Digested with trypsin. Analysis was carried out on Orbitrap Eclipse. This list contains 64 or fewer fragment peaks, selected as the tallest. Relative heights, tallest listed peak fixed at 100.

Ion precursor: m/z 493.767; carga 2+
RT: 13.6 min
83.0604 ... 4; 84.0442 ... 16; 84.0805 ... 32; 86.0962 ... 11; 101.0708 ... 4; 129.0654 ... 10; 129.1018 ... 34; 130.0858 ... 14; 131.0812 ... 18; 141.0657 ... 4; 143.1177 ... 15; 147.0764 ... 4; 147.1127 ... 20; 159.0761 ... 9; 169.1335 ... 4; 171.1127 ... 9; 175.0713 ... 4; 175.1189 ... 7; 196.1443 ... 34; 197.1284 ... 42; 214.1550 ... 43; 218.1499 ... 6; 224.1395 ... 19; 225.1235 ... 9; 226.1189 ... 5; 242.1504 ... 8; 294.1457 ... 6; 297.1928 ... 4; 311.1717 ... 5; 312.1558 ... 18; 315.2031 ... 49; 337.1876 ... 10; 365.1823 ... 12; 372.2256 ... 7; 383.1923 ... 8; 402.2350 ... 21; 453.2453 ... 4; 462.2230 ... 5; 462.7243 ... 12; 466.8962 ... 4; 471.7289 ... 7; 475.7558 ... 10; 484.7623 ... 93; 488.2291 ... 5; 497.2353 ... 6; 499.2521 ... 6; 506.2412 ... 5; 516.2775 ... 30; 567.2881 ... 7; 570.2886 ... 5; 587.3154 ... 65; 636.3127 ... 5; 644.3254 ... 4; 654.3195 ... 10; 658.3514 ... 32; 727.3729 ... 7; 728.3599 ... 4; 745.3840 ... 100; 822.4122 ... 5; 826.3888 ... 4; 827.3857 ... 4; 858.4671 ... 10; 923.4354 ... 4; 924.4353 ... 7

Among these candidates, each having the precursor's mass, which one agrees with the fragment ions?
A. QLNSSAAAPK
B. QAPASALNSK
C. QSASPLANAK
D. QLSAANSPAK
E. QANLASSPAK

D, that is, QLSAANSPAK. Counting the matched b and y ions gives 5 for A, 2 for B, 3 for C, 10 for D and 5 for E.

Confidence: 0.99
What each peak is:
147.1127 y1+
218.1499 y2+
315.2031 y3+
402.2350 y4+
516.2775 y5+
587.3154 y6+
658.3514 y7+
745.3840 y8+
858.4671 y9+
242.1504 b2+
129.1018 y1-H2O+
130.0858 y1-NH3+
297.1928 y3-H2O+
499.2521 y5-NH3+
570.2886 y6-NH3+
727.3729 y8-H2O+
728.3599 y8-NH3+
224.1395 b2-H2O+
225.1235 b2-NH3+
311.1717 b3-H2O+
312.1558 b3-NH3+
383.1923 b4-NH3+
453.2453 b5-H2O+
567.2881 b6-H2O+
654.3195 b7-H2O+
822.4122 b9-H2O+
101.0708 a1+
214.1550 a2+
484.7623 p-H2O++
131.0812 internal-SA-CO
141.0657 internal-SA-H2O
159.0761 internal-SA
84.0442 Q-NH3 immonium
84.0805 K-NH3 immonium
86.0962 L/I immonium